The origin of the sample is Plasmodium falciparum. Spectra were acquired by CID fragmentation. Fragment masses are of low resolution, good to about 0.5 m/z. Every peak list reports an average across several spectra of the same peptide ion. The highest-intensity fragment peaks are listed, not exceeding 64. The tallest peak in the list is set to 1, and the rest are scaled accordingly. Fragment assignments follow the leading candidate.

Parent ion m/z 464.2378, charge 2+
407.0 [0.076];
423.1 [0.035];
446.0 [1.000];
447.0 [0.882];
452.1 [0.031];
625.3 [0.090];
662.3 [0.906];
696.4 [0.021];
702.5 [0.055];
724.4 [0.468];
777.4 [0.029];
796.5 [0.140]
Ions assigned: y6 = 662.3, b5 = 625.3, b6 +V = 724.4, b7-H2O = 777.4, a6 = 696.4
Hits:
- KHPDFVAN (high)
Mods: none | Backbone bonds with an ion: 3 of 7 | From protein: Endonuclease ALBA3 (ALBA3, Q8IJX8) | Position in protein: 100-107 | Organism: Plasmodium falciparum | Order not shown by the fragments: K1-H2, P3-F5, A7-N8